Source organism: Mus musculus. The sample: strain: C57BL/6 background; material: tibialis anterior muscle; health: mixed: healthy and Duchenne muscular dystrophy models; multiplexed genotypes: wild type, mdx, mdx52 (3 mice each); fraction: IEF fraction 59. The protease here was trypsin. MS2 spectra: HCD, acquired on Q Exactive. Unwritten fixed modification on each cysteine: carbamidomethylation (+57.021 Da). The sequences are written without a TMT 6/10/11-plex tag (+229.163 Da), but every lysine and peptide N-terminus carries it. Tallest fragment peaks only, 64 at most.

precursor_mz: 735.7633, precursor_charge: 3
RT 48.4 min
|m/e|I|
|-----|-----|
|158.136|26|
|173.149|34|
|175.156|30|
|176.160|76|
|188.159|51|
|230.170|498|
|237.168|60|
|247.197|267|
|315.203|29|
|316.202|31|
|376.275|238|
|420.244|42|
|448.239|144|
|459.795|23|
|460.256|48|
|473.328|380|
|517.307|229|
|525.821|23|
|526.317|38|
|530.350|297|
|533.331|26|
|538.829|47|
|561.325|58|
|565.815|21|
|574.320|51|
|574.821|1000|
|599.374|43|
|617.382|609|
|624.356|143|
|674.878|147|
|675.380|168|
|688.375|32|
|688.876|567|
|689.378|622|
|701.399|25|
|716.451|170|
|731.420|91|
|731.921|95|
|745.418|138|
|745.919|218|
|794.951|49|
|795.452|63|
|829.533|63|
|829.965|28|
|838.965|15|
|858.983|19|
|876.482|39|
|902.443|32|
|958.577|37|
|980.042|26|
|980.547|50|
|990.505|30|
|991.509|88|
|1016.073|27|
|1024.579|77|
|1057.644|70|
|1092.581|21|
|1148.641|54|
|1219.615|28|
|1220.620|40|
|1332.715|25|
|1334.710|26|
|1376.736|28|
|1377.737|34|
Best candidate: W[Dioxidation]LKDDVELVSGPK (90%)
PTMs: dioxidation on W1
Chemical formula: C92[13C]12H168N19[15N]3O29
Intensity explained: 76%
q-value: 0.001
Taxon: Mus musculus
Observed mass: 2204.268 Da
Fragment matches: cleaved tag = 230.170, y2^2+ = 237.168, y1 = 376.275, a1 = 420.244, b1 = 448.239, b3^2+ = 459.795, y2 = 473.328, b4^2+ = 517.307, y3 = 530.350, a2 = 533.331, b2 = 561.325, b5-18^2+ = 565.815, b5^2+ = 574.821, y4-18 = 599.374, y4 = 617.382, b6^2+ = 624.356, b7^2+ = 688.876, b7^2+ isotope = 689.378, int LKDD = 701.399, y5 = 716.451, b8^2+ = 745.418, b8^2+ isotope = 745.919, b9^2+ = 794.951, b9^2+ isotope = 795.452, y6 = 829.533, y7 = 958.577, y8 = 1057.644, b5 = 1148.641, b7 = 1376.736, b7 isotope = 1377.737